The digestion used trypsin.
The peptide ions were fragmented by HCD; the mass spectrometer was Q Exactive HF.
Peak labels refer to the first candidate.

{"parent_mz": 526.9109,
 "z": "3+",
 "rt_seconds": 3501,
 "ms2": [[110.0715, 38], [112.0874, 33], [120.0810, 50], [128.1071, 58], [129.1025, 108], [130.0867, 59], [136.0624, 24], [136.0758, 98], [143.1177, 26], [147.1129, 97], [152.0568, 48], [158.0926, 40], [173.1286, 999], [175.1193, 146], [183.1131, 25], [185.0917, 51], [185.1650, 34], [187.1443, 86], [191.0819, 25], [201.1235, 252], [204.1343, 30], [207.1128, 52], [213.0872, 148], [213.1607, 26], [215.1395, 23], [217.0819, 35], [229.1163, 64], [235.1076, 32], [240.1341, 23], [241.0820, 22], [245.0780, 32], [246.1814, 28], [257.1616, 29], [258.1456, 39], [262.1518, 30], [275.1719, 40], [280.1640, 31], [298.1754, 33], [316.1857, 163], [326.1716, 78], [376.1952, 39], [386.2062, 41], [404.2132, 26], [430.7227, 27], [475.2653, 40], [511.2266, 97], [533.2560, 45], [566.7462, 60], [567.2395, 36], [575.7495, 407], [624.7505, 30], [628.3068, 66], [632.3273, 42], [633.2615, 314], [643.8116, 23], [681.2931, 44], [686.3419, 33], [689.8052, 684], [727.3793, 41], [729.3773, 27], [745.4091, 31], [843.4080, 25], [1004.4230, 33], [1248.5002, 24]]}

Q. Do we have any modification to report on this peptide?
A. Yes. On the peptide: carbamidomethylation on C6 and deamidation on N7.

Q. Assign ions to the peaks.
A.
175.1193,y1 +R
262.1518,y2 +S
376.1952,y3 +N
475.2653,y4 +V
316.1857,y5 2+ +R
511.2266,y8 2+ +C(+57.02)N(+0.98)D
575.7495,y9 2+ +E
633.2615,y10 2+ +D
689.8052,y11 2+ +L
201.1235,b2 +SI
158.0926,y1-NH3
843.4080,y7-H2O
1004.4230,y8-NH3
566.7462,y9-H2O 2+
567.2395,y9-NH3 2+
1248.5002,y10-NH3
624.7505,y10-NH3 2+
681.2931,y11-NH3 2+
183.1131,b2-H2O
173.1286,a2
217.0819,int DE-CO
229.1163,int LD
245.0780,int DE
112.0874,Imm-R-NH3

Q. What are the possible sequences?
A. SILDEC(+57.02)N(+0.98)DRVNSR
Match confidence: 95%
Other contenders: none